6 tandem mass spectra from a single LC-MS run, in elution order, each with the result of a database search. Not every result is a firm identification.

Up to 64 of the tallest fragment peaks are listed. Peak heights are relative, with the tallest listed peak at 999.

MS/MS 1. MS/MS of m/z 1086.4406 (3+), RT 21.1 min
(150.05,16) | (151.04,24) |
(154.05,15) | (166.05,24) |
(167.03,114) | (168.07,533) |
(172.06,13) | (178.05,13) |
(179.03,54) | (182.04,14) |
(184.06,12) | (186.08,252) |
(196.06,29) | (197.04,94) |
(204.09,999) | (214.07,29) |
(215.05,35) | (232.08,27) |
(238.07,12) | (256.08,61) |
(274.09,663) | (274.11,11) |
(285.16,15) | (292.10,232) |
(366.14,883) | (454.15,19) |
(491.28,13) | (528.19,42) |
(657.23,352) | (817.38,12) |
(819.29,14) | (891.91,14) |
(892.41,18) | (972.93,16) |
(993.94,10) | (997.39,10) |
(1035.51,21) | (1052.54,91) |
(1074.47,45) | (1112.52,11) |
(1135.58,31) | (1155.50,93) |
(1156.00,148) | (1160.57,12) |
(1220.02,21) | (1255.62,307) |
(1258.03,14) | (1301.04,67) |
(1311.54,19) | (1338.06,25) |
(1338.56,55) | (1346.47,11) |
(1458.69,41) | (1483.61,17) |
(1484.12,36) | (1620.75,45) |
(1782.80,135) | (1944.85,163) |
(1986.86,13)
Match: GINYN(HexNAc4Hex5NeuAc2)SSVAK - 90%
Fragment ions:
204.09,HexNAc
366.14,HexHexNAc
274.09,NeuAc-H2O
168.07,HexNAc-2H2O
657.23,HexHexNAcNeuAc
1255.62,Y1
186.08,HexNAc-H2O
292.10,NeuAc
1944.85,Y5
1782.80,Y4
1052.54,Y0
1620.75,Y3
528.19,Hex2HexNAc
1458.69,Y2
892.41,Y4++ 13C
972.93,Y5++
285.16,b3
891.91,Y4++
491.28,y5
817.38,b8-H2O

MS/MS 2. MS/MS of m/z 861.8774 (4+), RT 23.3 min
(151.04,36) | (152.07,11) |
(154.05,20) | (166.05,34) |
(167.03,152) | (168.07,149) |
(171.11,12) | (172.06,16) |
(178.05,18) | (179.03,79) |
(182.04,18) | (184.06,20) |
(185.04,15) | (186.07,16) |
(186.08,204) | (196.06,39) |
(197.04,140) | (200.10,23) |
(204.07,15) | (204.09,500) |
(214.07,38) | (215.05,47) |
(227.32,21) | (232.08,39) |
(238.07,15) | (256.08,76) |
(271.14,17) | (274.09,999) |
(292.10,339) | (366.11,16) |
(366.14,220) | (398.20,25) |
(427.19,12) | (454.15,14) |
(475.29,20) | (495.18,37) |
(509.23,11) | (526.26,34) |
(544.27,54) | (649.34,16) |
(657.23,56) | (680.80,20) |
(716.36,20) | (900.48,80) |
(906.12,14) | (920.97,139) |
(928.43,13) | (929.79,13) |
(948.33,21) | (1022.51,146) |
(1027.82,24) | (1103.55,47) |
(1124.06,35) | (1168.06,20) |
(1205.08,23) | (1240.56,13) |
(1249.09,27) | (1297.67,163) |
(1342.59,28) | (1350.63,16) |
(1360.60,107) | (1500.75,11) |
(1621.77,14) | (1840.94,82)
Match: unassigned

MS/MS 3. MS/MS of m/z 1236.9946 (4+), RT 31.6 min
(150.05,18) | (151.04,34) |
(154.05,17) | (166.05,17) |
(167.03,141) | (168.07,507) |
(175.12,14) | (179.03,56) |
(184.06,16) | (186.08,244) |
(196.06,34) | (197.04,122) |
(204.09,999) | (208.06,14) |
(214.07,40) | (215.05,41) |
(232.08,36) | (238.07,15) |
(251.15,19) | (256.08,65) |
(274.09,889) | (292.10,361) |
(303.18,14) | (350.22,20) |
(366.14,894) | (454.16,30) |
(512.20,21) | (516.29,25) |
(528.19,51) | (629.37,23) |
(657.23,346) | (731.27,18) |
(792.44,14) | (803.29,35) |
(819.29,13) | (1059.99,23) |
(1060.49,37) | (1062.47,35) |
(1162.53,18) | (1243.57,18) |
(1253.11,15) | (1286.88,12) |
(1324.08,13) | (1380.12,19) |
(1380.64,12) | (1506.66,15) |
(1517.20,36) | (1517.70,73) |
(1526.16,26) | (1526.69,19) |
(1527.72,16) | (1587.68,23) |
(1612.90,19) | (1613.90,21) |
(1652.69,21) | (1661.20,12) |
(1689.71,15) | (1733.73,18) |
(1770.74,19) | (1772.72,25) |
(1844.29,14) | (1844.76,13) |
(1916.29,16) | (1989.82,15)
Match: none found

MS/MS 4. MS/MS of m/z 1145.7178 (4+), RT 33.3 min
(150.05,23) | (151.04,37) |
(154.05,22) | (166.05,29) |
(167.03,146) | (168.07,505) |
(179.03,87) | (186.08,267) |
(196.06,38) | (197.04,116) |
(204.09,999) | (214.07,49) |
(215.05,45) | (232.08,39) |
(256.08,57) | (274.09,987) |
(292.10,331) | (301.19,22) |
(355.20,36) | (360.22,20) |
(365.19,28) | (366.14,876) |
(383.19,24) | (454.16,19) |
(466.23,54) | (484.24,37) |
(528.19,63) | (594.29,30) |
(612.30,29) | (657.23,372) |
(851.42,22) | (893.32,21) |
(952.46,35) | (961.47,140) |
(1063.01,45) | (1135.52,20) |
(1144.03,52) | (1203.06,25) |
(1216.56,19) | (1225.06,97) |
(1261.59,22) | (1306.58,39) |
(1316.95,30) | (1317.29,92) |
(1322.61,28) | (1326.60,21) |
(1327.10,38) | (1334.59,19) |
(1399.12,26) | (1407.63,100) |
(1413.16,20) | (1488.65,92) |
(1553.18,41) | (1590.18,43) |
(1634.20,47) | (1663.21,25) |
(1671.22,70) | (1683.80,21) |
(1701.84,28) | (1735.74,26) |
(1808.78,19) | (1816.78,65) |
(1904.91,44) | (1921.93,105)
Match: QVHFFVN(HexNAc5Hex6NeuAc3)ASDVDNVK - 90%
Fragment ions:
204.09,HexNAc
274.09,NeuAc-H2O
366.14,HexHexNAc
168.07,HexNAc-2H2O
657.23,HexHexNAcNeuAc
292.10,NeuAc
186.08,HexNAc-H2O
961.47,y9
1921.93,Y1
1225.06,Y4++
528.19,Hex2HexNAc
1144.03,Y3++
1063.01,Y2++
365.19,b3
360.22,y3

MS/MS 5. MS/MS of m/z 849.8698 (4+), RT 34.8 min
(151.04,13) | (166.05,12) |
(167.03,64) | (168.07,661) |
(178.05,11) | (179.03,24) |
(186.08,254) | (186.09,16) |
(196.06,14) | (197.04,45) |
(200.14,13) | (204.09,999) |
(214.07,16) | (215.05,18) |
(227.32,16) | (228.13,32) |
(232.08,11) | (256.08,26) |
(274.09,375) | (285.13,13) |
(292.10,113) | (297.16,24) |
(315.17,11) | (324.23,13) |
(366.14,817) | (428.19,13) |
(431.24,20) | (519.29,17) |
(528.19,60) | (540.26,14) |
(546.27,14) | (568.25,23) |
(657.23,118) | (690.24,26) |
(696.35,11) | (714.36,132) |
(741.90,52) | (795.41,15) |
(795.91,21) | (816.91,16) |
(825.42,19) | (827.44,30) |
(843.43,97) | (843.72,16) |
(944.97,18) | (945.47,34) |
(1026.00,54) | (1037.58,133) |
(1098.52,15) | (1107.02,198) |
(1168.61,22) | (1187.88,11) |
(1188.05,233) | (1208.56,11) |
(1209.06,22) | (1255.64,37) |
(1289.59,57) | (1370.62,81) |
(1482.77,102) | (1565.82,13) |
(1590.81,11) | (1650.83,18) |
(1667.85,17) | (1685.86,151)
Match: N(HexNAc4Hex5NeuAc1)LSMPLLPADFHK - 90%
Fragment ions:
204.09,HexNAc
366.14,HexHexNAc
168.07,HexNAc-2H2O
274.09,NeuAc-H2O
186.08,HexNAc-H2O
1188.05,Y5++
1107.02,Y4++
1685.86,Y1
1037.58,y9
714.36,y6
657.23,HexHexNAcNeuAc
292.10,NeuAc
1482.77,Y0
843.43,Y1++
528.19,Hex2HexNAc
1026.00,Y3++
741.90,Y0++
1255.64,y11
945.47,Y2++ 13C
228.13,b2
827.44,y7
297.16,b3-H2O
568.25,int PADFH
1168.61,y10
431.24,y3
944.97,Y2++
519.29,y9++
546.27,y4
324.23,int PLL
428.19,b4-H2O
285.13,int FH
200.14,a2
696.35,y6-H2O
315.17,b3

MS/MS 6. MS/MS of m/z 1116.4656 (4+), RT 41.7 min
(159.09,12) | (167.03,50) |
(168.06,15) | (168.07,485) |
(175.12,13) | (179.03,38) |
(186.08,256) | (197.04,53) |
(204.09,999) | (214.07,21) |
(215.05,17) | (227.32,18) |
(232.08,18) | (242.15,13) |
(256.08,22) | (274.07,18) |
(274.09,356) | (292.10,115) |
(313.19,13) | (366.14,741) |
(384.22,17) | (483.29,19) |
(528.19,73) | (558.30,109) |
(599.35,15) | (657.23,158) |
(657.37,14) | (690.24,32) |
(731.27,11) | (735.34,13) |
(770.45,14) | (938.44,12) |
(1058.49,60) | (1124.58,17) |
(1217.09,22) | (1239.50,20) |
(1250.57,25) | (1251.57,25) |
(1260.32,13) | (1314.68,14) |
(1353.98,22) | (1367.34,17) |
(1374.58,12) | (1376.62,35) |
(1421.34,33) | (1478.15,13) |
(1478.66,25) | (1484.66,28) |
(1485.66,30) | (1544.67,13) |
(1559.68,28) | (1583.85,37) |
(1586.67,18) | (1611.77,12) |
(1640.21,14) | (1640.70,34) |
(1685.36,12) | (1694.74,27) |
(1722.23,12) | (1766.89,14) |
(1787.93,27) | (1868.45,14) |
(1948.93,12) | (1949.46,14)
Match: ALQAVYSMMSWPDDVPPEGWN(HexNAc4Hex5NeuAc1)R - 90%
Fragment ions:
204.09,HexNAc
366.14,HexHexNAc
168.07,HexNAc-2H2O
274.09,NeuAc-H2O
186.08,HexNAc-H2O
657.23,HexHexNAcNeuAc
292.10,NeuAc
528.19,Hex2HexNAc
1376.62,Y1++
1640.70,Y4++ 13C
1694.74,b15
1251.57,b11-H2O 13C
1478.66,Y2++ 13C
1250.57,b11-H2O
483.29,b5
384.22,b4
1640.21,Y4++
313.19,b3
242.15,int LQ
1478.15,Y2++
175.12,y1
159.09,imm(W)

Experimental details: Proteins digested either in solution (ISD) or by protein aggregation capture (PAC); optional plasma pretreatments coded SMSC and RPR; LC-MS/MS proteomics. Protease used: trypsin. Fragmentation by HCD.